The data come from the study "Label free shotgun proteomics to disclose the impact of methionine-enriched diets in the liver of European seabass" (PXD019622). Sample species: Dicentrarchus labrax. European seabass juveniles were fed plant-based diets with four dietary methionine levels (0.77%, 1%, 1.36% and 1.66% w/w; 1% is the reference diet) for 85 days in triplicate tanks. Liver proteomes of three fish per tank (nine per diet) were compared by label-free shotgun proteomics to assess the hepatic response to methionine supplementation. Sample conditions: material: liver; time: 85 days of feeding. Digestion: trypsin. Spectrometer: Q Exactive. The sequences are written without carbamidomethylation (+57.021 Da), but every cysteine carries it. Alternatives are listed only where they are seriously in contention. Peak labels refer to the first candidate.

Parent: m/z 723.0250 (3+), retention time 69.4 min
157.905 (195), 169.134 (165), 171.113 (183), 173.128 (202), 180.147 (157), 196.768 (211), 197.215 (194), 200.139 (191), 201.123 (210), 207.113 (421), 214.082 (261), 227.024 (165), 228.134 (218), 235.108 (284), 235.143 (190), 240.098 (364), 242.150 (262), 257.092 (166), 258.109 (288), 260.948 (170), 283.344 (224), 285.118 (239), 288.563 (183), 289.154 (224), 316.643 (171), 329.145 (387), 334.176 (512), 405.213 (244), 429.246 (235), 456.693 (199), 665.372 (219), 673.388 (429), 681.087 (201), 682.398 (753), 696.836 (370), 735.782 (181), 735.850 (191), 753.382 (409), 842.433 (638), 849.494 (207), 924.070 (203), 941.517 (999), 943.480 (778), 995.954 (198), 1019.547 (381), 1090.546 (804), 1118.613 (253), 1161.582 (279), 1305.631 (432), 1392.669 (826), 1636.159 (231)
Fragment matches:
171.113,b2
173.128,internal LS-CO
201.123,internal LS
207.113,internal YA-CO
235.108,internal YA
240.098,internal EQ-H2O
242.150,internal QL
258.109,internal EQ
329.145,internal AEQ
334.176,b3
405.213,b4
429.246,y4
665.372,y6-NH3
682.398,y6
696.836,y13^2
753.382,y14^2
842.433,y7
943.480,y8
1090.546,y9
1161.582,y10
1305.631,y12
1392.669,y13
Peptide: GLYAEQLSGSAFTCPRPANK (firm, 99%)
Modifications: only the fixed ones; Molecular formula: C94H147N27O30S; Calculated mass: 2166.0528 Da; Explained intensity: 57%; Protein: Homogentisate 1,2-dioxygenase (hgd, A0A8C4HIJ2); Residues: 50-69; Species: Dicentrarchus labrax; Observed mass: 2166.053 Da; Specificity: one end was not made by the enzyme